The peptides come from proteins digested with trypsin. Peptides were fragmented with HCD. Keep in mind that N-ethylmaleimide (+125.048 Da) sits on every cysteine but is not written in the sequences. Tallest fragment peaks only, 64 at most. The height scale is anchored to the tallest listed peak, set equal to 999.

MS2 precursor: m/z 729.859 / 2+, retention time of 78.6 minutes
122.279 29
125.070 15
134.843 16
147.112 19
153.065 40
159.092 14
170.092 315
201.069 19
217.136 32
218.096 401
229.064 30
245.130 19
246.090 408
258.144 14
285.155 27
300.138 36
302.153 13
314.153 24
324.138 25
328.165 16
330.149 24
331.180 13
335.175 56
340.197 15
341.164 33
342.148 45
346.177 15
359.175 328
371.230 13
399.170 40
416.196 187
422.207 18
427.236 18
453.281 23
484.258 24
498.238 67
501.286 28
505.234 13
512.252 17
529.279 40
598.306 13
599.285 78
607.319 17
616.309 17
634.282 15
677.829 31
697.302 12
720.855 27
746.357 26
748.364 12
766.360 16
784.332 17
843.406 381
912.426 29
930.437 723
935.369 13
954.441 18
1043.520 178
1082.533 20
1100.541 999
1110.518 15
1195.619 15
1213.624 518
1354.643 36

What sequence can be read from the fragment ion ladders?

The 2+ precursor ion, m/z 729.859, has neutral mass 1457.703 Da.

y fragments, read from the C-terminus, starting with one water and one proton (19.018):
y1 147.112: +128.094 = K
y3 335.175: +188.063 = a gap that may be G + M, or S + T (this step gives no order)
y4 498.238: +163.063 = Y
y5 599.285: +101.047 = T
y6 746.357: +147.072 = F
y7 843.406: +97.049 = P
y8 930.437: +87.031 = S
y9 1043.520: +113.083 = L/I
y10 1100.541: +57.021 = G
y11 1213.624: +113.083 = L/I
From the final y ion to the whole peptide (MH+): 245.09 = a gap that may be M + N (this step gives no order)

Series: b; read from: N-terminus; start: a proton (1.007):
b2 246.090: +245.083 = a gap that may be M + N (this step gives no order)
b3 359.175: +113.085 = L/I
b4 416.196: +57.021 = G
b5 529.279: +113.083 = L/I
b6 616.309: +87.030 = S

Sequence with mass gaps: [gap 245.083]LGLSPFTY[gap 188.063]K. L = Leu or Ile.

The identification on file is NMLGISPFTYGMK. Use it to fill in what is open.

245.083 = NM (calculated 245.083)
188.063 = GM (calculated 188.062)
Calculated mass 1457.705 Da; observed 1457.703 Da.

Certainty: firm
Ion assignments: 147.112 -> y_1 | 217.136 -> ML-CO internal | 218.096 -> a_2 | 229.064 -> b_2-NH3 | 245.130 -> ML internal | 246.090 -> b_2 | 258.144 -> GIS internal | 302.153 -> MLG internal | 328.165 -> PFT-H2O internal | 331.180 -> a_3 | 335.175 -> y_3 | 341.164 -> b_3-H2O | 342.148 -> b_3-NH3 | 346.177 -> PFT internal | 359.175 -> b_3 | 371.230 -> LGIS internal | 399.170 -> b_4-NH3 | 416.196 -> b_4 | 422.207 -> y_7^2 | 498.238 -> y_4 | 501.286 -> a_5 | 512.252 -> b_5-NH3 | 529.279 -> b_5 | 598.306 -> b_6-H2O | 599.285 -> y_5 | 607.319 -> y_11^2 | 616.309 -> b_6 | 697.302 -> PFTYGM internal | 720.855 -> precursor-H2O^2 | 746.357 -> y_6 | 843.406 -> y_7 | 912.426 -> y_8-H2O | 930.437 -> y_8 | 1043.520 -> y_9 | 1082.533 -> y_10-H2O | 1100.541 -> y_10 | 1195.619 -> y_11-H2O | 1213.624 -> y_11